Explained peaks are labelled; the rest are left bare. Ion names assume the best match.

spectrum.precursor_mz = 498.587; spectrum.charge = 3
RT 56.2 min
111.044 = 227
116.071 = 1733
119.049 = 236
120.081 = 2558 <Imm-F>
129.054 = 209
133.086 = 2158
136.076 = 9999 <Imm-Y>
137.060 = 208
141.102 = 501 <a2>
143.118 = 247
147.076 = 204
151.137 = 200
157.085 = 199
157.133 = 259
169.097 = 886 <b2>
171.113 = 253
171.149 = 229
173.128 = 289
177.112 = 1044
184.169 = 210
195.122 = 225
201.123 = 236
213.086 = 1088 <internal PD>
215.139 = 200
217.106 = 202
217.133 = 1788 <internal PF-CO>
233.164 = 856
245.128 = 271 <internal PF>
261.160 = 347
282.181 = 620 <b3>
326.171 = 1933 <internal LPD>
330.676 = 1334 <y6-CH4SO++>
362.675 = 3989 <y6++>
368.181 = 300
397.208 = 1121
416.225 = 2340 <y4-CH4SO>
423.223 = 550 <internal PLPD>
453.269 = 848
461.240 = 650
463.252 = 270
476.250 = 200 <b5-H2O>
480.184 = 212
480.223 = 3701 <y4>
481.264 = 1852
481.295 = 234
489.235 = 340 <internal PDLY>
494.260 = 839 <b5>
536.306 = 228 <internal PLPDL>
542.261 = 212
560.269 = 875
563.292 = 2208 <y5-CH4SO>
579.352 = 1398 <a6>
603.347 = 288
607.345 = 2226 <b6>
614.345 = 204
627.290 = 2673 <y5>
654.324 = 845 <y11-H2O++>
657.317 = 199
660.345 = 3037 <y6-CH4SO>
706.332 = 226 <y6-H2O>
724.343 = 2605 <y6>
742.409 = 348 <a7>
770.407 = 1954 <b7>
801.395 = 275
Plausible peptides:
* APLPDLYPFGTM(ox)R - very strong
Mods: oxidation on M12
Explained intensity: 74%
Bonds covered: 7 of 12
Source protein: Probable ATP-dependent RNA helicase DDX17 (DDX17, Q92841)
Organism: Homo sapiens
Stretches of unproven order: A1-P2, P4-D5, G10-R13

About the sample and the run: The sample was sourced from Homo sapiens. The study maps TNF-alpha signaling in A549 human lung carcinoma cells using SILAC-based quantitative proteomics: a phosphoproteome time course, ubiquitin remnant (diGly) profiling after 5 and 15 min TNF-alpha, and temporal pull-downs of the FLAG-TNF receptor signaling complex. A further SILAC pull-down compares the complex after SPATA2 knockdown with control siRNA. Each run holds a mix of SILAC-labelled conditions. Experimental condition: strain: A549; material: cells; treatment: TNF-alpha; extract: FLAG-TNF receptor complex pull-down, in-gel digestion; method: SILAC labelling; fraction: 4. Cleaved with trypsin. Fragmentation was done with HCD.